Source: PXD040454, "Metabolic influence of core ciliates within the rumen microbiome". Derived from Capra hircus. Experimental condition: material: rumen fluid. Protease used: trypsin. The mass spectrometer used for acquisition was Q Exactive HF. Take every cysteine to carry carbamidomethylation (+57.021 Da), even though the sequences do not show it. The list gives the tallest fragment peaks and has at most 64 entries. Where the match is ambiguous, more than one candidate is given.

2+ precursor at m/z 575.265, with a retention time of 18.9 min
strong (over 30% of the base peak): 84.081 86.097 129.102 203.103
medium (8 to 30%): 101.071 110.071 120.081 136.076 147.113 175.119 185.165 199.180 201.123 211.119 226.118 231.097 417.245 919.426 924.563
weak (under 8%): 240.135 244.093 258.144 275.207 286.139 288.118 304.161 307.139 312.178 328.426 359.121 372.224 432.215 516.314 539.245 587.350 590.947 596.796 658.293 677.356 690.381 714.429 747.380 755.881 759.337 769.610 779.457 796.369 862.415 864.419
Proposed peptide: TEGDCAVLER
Reliability: near certain, 99%
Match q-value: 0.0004
Matched peaks: 86.10: imm. L/I, 175.12: y_1+, 203.10: a_2+, 231.10: b_2+, 288.12: b_3+, 304.16: y_2+, 417.25: y_3+, 516.31: y_4+, 587.35: y_5+, 747.38: y_6+, 862.42: y_7+, 919.43: y_8+